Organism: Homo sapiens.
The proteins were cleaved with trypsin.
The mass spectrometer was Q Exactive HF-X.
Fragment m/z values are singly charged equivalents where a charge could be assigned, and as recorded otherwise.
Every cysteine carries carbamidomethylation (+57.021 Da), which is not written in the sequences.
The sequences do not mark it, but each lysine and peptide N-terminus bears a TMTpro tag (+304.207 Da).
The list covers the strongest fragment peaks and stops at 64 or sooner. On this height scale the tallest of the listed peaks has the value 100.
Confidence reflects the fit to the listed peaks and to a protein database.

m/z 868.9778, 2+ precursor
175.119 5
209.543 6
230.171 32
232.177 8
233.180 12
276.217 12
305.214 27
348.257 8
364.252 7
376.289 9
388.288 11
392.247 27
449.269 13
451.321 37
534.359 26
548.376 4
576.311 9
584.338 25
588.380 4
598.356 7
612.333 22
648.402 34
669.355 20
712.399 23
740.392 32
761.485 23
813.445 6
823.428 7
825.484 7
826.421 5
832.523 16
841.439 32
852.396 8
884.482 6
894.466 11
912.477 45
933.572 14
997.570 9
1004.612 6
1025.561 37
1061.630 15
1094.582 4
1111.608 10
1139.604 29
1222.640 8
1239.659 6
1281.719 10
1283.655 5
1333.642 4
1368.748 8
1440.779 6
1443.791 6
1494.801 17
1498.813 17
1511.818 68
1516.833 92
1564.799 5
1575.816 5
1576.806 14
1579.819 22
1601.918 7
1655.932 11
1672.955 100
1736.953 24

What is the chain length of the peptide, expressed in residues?
11 amino acid residues.

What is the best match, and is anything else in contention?
SGYGATALNM(+15.99)K, probability 0.99

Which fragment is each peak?
mz,ion
451.321,y1
598.356,y2
712.399,y3
825.484,y4
997.570,y6
392.247,b1
449.269,b2
612.333,b3
669.355,b4
740.392,b5
841.439,b6
912.477,b7
1025.561,b8
1139.604,b9
534.359,y2-CH4SO
648.402,y3-CH4SO
761.485,y4-CH4SO
832.523,y5-CH4SO
933.572,y6-CH4SO
1004.612,y7-CH4SO
1061.630,y8-CH4SO
1281.719,y10-CH4SO
823.428,b6-H2O
894.466,b7-H2O
1222.640,b10-CH4SO
364.252,a1
584.338,a3
813.445,a6
884.482,a7
1111.608,a9
1736.953,precursor
305.214,cleaved tag

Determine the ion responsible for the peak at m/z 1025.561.
The ion b8 accounts for m/z 1025.561: the first 8 residues (SGYGATAL), charge 1+.